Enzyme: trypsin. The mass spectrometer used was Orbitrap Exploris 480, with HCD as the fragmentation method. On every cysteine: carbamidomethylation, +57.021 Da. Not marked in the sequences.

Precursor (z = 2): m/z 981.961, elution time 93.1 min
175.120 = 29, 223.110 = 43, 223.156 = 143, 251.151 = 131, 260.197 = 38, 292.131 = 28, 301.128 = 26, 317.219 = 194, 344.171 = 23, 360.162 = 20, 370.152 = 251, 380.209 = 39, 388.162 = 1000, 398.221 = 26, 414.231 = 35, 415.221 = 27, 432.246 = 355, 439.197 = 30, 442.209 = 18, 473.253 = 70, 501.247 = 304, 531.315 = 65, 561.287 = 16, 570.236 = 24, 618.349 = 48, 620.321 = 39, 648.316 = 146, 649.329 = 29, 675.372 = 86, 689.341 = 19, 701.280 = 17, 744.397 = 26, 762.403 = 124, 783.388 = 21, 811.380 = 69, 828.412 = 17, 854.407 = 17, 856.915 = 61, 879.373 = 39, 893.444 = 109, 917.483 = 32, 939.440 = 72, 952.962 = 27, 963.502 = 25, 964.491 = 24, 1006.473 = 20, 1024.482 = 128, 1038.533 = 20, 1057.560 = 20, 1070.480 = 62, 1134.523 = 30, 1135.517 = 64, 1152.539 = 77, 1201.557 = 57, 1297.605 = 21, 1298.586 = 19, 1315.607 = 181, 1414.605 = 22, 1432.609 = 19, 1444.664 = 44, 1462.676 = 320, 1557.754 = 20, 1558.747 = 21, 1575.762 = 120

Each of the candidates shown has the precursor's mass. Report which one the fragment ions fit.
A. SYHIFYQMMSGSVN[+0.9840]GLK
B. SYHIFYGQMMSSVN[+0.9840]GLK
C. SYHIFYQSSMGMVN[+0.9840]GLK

The answer is A. b and y ion matches: 21 for A, 15 for B and 16 for C.

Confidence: confident, 99%
Ion assignments: 388.162 is b3, 432.246 is y4, 1462.676 is y13, 501.247 is b4, 370.152 is b3-H2O, 317.219 is y3, 1315.607 is y12, 648.316 is b5, 223.156 is int. HI-CO, 251.151 is int. HI, 1024.482 is y10, 762.403 is y8, 1575.762 is y14, 893.444 is y9, 675.372 is y7, 1152.539 is y11, 939.440 is b7, 473.253 is a4, 811.380 is b6, 531.315 is y5, 1135.517 is y11-NH3, 1070.480 is b8, 856.915 is y15++, 618.349 is y6, 1444.664 is y13-H2O, 223.110 is a2, 620.321 is a5, 260.197 is y2, 439.197 is int. FYQ, 1134.523 is y11-H2O, 292.131 is int. YQ, 415.221 is y4-NH3, 301.128 is int. YH, 398.221 is int. HIF, 744.397 is y8-H2O, 570.236 is int. FYQM, 1414.605 is b12-H2O, 783.388 is a6, 1297.605 is y12-H2O, 1558.747 is y14-NH3, 1006.473 is y10-H2O, 1557.754 is y14-H2O, 1432.609 is b12, 1298.586 is y12-NH3, 561.287 is int. YHIF